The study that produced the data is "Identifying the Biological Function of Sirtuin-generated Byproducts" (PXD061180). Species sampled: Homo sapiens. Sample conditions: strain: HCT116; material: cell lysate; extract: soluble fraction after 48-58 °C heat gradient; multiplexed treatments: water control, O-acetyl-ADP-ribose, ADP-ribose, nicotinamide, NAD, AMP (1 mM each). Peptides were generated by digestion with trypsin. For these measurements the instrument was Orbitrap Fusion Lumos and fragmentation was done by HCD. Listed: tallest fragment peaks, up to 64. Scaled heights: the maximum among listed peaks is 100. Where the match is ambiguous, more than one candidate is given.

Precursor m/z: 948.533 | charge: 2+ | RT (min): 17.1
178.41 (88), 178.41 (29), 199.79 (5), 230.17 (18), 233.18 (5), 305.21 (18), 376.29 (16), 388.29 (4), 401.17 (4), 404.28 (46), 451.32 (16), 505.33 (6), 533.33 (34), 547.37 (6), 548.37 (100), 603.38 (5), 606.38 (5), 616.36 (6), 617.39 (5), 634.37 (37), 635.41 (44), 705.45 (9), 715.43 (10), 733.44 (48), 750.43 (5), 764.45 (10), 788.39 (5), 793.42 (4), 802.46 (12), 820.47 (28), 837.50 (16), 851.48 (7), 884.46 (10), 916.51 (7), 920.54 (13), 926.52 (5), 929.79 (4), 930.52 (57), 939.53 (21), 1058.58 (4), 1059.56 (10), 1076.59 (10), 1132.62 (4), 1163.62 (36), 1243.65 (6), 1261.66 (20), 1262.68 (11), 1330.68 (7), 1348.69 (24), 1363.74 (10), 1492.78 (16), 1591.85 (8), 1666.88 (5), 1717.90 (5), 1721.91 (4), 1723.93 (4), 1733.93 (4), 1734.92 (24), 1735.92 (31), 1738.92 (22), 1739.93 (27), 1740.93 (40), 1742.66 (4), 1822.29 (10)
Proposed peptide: (+304.21)-VETVSQPSESPK(+304.21) - very strong
Mods: a TMTpro tag on the N-terminus and a TMTpro tag on K12; Share of listed intensity explained: 63%; Cleavages seen: 10 of 11; Precursor neutral mass: 1895.051 Da
Peak identities: 451.32: y1 | 548.37: y2 | 635.41: y3 | 764.45: y4 | 851.48: y5 | 1076.59: y7 | 1163.62: y8 | 1262.68: y9 | 1363.74: y10 | 1492.78: y11 | 404.28: b1 | 533.33: b2 | 634.37: b3 | 733.44: b4 | 820.47: b5 | 1132.62: b8 | 1261.66: b9 | 1348.69: b10 | 617.39: y3-H2O | 1058.58: y7-H2O | 1059.56: y7-NH3 | 616.36: b3-H2O | 715.43: b4-H2O | 802.46: b5-H2O | 930.52: b6-H2O | 1243.65: b9-H2O | 1330.68: b10-H2O | 376.29: a1 | 505.33: a2 | 606.38: a3 | 705.45: a4 | 939.53: parent-H2O(2+) | 401.17: internal PSES | 305.21: intact tag